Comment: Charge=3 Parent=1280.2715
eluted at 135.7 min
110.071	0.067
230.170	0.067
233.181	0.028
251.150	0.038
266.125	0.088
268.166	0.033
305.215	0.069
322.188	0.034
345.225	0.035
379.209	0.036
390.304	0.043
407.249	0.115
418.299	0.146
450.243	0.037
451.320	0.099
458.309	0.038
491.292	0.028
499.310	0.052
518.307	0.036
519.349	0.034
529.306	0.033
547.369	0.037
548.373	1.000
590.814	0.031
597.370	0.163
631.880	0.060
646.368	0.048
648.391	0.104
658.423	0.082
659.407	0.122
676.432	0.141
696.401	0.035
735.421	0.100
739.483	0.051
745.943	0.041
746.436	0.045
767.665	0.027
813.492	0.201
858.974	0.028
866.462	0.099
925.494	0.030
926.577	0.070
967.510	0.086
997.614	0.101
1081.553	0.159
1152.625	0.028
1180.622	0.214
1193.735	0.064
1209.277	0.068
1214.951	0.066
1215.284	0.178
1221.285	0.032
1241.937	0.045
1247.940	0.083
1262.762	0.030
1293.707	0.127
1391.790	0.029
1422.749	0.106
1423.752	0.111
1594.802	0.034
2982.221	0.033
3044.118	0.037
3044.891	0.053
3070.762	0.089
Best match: (+304.21)-LTESMTNVLEGDS(+79.97)MDQDVES(+79.97)PVAIHQPK(+304.21)
Chance of being right: 99%
Modifications: a TMTpro tag on the N-terminus, phosphorylation on S13, phosphorylation on S20 and a TMTpro tag on K28; Elemental formula: C144[13C]14H260N36[15N]4O61P2S2; Calculated monoisotopic mass: 3837.7740 Da; Mass error: +4.9 ppm; Cleavages seen: 18 of 27; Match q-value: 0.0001; Neutral mass: 3837.793 Da; Order not fixed by the main ion series: G11-D12, S13-S20, P21-V22
Fragment assignments:
110.071	0.067 <imm H>
230.170	0.067 <?>
233.181	0.028 <?>
251.150	0.038 <int. IH>
266.125	0.088 <int. HQ>
268.166	0.033 <int. PVA>
305.215	0.069 <cleaved tag>
322.188	0.034 <int. AIH>
345.225	0.035 <?>
379.209	0.036 <int. IHQ>
390.304	0.043 <a1>
407.249	0.115 <y4^2>
418.299	0.146 <b1>
450.243	0.037 <int. AIHQ>
451.320	0.099 <y1>
458.309	0.038 <?>
491.292	0.028 <?>
499.310	0.052 <y6^2>
518.307	0.036 <int. PVAIH>
519.349	0.034 <b2>
529.306	0.033 <?>
547.369	0.037 <?>
548.373	1.000 <y2>
590.814	0.031 <?>
597.370	0.163 <y8^2>
631.880	0.060 <y9-H3PO4^2>
646.368	0.048 <int. PVAIHQ>
648.391	0.104 <b3>
658.423	0.082 <y3-H2O>
659.407	0.122 <y3-NH3>
676.432	0.141 <y3>
696.401	0.035 <y10-H3PO4^2>
735.421	0.100 <b4>
739.483	0.051 <?>
745.943	0.041 <y11-H3PO4^2>
746.436	0.045 <?>
767.665	0.027 <?>
813.492	0.201 <y4>
858.974	0.028 <?>
866.462	0.099 <b5>
925.494	0.030 <?>
926.577	0.070 <y5>
967.510	0.086 <b6>
997.614	0.101 <y6>
1081.553	0.159 <b7>
1152.625	0.028 <a8>
1180.622	0.214 <b8>
1193.735	0.064 <y8>
1209.277	0.068 <?>
1214.951	0.066 <?>
1215.284	0.178 <?>
1221.285	0.032 <?>
1241.937	0.045 <?>
1247.940	0.083 <?>
1262.762	0.030 <y9-H3PO4>
1293.707	0.127 <b9>
1391.790	0.029 <y10-H3PO4>
1422.749	0.106 <b10>
1423.752	0.111 <b10 isotope>
1594.802	0.034 <b12>
2982.221	0.033 <?>
3044.118	0.037 <?>
3044.891	0.053 <?>
3070.762	0.089 <?>

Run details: Taxon: Mus musculus. Recorded for this sample: material: whole brain; time: postnatal day 21; extract: phosphopeptide immunoaffinity enrichment. Peptides were produced with trypsin as the protease. Note that the data were acquired on Orbitrap Fusion with HCD fragmentation.